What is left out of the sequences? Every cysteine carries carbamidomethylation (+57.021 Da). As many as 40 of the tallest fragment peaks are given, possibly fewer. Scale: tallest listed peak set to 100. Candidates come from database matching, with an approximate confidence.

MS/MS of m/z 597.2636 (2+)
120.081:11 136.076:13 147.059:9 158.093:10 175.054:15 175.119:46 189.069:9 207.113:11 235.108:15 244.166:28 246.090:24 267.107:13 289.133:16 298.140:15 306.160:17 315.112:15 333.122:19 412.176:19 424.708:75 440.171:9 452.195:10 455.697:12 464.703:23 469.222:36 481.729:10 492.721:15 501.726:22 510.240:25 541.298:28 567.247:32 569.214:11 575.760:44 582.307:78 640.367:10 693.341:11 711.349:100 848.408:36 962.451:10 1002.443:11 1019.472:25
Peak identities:
Imm-Y 136.076
a1 147.059
y1-NH3 158.093
b1 175.054
y1 175.119
int HE 267.107
y2-NH3 289.133
y2 306.160
y6^2 424.708
y3-NH3 452.195
y3 469.222
y7^2 481.729
y8-NH3^2 501.726
y8^2 510.240
y4 582.307
y5-H2O 693.341
y5 711.349
y6 848.408
y7 962.451
y8-NH3 1002.443
y8 1019.472
Assignment: (carb)-MGNHELYMR (99%)
Molecular formula: C49H76N16O15S2
Precursor mass error: +0.8 ppm
Bonds covered: 8 of 8

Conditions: Species: Homo sapiens. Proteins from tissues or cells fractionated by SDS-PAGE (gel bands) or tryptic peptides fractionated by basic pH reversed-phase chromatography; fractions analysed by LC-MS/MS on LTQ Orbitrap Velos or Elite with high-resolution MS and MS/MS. The sample: clinical group: histologically normal; time: adult; material: monocytes; extract: basic reversed-phase peptide fractionation; method: basic reversed-phase fractionation, LTQ Orbitrap Elite; fraction: 17. The fragmentation method was HCD.